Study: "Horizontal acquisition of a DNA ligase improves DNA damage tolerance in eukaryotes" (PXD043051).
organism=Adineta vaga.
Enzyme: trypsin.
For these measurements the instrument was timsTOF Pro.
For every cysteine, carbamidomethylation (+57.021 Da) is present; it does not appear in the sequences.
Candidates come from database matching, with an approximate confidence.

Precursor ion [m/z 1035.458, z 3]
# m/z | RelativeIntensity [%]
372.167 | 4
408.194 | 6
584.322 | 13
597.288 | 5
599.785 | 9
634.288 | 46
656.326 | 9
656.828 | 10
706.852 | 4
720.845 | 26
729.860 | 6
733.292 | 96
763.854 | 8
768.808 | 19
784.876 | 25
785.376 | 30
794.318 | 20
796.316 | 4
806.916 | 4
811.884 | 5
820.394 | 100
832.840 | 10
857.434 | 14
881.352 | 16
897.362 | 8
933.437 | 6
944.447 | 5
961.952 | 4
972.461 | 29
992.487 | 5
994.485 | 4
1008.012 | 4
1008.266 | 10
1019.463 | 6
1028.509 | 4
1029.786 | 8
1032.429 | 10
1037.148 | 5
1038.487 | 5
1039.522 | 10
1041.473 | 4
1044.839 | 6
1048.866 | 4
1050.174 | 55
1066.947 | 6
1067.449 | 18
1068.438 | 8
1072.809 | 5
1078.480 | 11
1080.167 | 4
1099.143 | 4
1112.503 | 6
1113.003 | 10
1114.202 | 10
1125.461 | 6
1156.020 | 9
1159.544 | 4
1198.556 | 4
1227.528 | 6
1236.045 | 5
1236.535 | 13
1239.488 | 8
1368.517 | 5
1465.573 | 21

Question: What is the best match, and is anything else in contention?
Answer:
1. AYHLVCLDPELEQAPEGDWSCPECTK | confident

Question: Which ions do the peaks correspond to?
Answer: 408.194 [y3]; 634.288 [y5]; 794.318 [y6]; 881.352 [y7]; 1239.488 [y10]; 1368.517 [y11]; 1465.573 [y12]; 733.292 [y12++]; 768.808 [y13++]; 832.840 [y14++]; 897.362 [y15++]; 1066.947 [y18++]; 372.167 [b3]; 584.322 [b5]; 857.434 [b7]; 972.461 [b8]; 1198.556 [b10]; 599.785 [b10++]; 656.326 [b11++]; 720.845 [b12++]; 784.876 [b13++]; 820.394 [b14++]; 933.437 [b16++]; 961.952 [b17++]; 1019.463 [b18++]; 1112.503 [b19++]; 1156.020 [b20++]; 1236.045 [b21++]; 811.884 [b14-NH3++]; 1227.528 [b21-NH3++]; 1029.786 [precursor-NH3+++]; 597.288 [int(PELEQ)]; 656.828 [b11++ isotope]; 785.376 [b13++ isotope]; 1113.003 [b19++ isotope]

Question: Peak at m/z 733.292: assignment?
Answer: mz=733.292; ion=y12++; description=the last 12 residues (PEGDWSCPECTK), charge 2+